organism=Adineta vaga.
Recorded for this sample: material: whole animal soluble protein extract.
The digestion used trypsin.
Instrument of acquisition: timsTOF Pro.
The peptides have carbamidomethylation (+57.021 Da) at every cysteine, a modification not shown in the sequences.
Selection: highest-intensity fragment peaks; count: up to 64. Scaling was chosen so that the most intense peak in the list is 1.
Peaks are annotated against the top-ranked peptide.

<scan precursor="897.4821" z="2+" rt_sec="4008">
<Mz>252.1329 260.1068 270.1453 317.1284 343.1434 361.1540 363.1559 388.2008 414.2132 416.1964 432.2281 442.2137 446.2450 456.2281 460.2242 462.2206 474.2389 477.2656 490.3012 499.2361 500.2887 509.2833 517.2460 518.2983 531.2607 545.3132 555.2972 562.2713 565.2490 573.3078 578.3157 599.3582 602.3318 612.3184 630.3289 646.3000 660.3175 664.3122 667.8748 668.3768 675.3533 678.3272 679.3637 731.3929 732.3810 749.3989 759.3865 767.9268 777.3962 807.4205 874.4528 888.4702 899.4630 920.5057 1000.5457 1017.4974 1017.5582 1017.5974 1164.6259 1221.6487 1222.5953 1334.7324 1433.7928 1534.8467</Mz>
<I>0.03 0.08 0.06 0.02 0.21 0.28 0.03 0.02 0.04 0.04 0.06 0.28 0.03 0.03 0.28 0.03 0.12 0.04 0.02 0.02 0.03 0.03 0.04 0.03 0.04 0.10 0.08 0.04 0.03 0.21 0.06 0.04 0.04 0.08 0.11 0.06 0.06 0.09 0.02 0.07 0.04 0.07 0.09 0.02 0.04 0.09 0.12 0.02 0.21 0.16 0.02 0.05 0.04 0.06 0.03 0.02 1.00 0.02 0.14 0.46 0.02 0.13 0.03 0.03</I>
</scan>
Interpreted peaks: y10 = 1017.5582 | y12 = 1221.6487 | b3 = 361.1540 | b4-H2O = 442.2137 | b4 = 460.2242 | b7 = 777.3962 | b5 = 573.3078 | b3-H2O = 343.1434 | y8 = 807.4205 | y11 = 1164.6259 | y13 = 1334.7324 | internal CTVI = 474.2389 | b7-H2O = 759.3865 | b6 = 630.3289 | a5 = 545.3132 | a7 = 749.3989 | y6 = 679.3637 | b6-H2O = 612.3184 | b2 = 260.1068 | b5-H2O = 555.2972 | y5 = 578.3157 | y9 = 920.5057 | a4 = 432.2281 | parent-H2O(2+) = 888.4702 | y4 = 477.2656 | a6 = 602.3318 | y14 = 1433.7928 | y10(2+) = 509.2833 | y15 = 1534.8467 | b8 = 874.4528 | y13(2+) = 667.8748 | y15(2+) = 767.9268
Best hit: VCTVIGFPLGATTTQTK, 0.99
Calculated monoisotopic mass: 1792.9393 Da; Error: +5.8 ppm; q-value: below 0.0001; Protein match: deoxyribose-phosphate aldolase (BJG266_LOCUS12616, A0A818XPU5); Observed mass: 1792.950 Da; Order not shown by the fragments: V1-C2, G10-A11, T14-K17